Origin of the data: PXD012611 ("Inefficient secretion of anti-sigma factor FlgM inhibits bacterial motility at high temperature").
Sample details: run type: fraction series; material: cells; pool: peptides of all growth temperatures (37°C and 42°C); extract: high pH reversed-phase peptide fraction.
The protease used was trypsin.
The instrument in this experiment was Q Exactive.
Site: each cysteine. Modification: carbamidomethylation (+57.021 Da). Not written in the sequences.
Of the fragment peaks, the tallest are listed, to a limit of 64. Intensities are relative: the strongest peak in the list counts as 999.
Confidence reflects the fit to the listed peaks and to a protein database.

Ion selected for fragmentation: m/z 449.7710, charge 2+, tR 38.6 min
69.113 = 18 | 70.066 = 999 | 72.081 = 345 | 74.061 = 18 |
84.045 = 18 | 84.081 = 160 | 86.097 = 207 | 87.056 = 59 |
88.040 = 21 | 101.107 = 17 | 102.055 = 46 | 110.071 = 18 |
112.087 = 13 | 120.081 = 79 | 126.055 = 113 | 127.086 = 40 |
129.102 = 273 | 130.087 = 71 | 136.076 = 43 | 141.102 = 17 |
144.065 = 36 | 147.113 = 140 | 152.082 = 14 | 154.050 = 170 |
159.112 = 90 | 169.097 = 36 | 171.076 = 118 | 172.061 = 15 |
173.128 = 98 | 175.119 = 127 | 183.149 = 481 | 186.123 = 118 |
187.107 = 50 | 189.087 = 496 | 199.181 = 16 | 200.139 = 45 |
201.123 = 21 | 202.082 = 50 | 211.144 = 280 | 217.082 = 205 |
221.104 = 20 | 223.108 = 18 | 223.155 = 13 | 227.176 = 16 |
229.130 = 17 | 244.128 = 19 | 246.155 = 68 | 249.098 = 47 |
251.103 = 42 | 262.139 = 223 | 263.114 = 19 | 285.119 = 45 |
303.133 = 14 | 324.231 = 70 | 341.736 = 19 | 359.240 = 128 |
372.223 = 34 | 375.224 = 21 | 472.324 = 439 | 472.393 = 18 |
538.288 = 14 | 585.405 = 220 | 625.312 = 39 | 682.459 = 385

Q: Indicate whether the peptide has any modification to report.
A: No modifications to list.

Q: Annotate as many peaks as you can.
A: 175.119 = y1 +R, 246.155 = y2 +A, 359.240 = y3 +I, 472.324 = y4 +L, 585.405 = y5 +L, 682.459 = y6 +P, 341.736 = y6++, 217.082 = b2 +SE, 229.130 = y2-NH3, 189.087 = a2, 183.149 = internal PL-CO, 199.181 = internal LL-CO, 211.144 = internal PL, 227.176 = internal LL, 70.066 = P immonium, 84.045 = E-H2O immonium, 86.097 = L/I immonium, 102.055 = E immonium, 112.087 = R-NH3 immonium

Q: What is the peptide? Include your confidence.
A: SEPLLIAR, 0.99

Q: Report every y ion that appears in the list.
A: y1, y2, y3, y4, y5 and y6.

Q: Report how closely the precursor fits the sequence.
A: Theoretical m/z = 449.7715, thus error = -1.0 ppm.